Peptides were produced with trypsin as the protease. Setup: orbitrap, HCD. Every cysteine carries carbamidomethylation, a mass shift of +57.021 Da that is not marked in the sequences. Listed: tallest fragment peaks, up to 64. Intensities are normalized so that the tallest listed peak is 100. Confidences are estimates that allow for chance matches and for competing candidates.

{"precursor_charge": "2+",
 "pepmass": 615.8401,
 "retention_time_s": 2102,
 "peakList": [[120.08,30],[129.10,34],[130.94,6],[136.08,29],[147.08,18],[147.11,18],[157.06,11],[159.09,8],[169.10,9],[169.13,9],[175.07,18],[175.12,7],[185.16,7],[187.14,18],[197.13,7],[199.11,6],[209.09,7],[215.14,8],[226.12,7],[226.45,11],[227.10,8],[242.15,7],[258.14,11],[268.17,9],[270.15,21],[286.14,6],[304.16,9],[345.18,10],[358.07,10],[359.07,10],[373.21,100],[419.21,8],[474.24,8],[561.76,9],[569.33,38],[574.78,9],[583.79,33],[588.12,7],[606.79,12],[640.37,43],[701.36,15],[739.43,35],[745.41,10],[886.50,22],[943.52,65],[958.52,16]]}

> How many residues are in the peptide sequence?
It has 12 residues.

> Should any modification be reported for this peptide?
No, none.

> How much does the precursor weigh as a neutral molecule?
1229.666 Da, where the mass equals 2 times (m/z − 1.00728).

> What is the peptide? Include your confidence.
#1 SSIGFVAPVPEK (0.99)

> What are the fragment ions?
* 120.08 = Imm-F
* 129.10 = y1-H2O
* 147.08 = a2
* 147.11 = y1
* 157.06 = b2-H2O
* 169.10 = int AP
* 169.13 = int PV-CO
* 175.07 = b2
* 197.13 = int PV
* 199.11 = int PE-CO
* 209.09 = int PE-H2O
* 227.10 = int PE
* 258.14 = y2-H2O
* 268.17 = int VAP
* 270.15 = b3-H2O
* 304.16 = int GFV
* 345.18 = b4
* 373.21 = y3
* 474.24 = b5-H2O
* 569.33 = y5
* 640.37 = y6
* 739.43 = y7
* 886.50 = y8
* 943.52 = y9

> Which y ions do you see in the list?
y1, y3, y5, y6, y7, y8 and y9.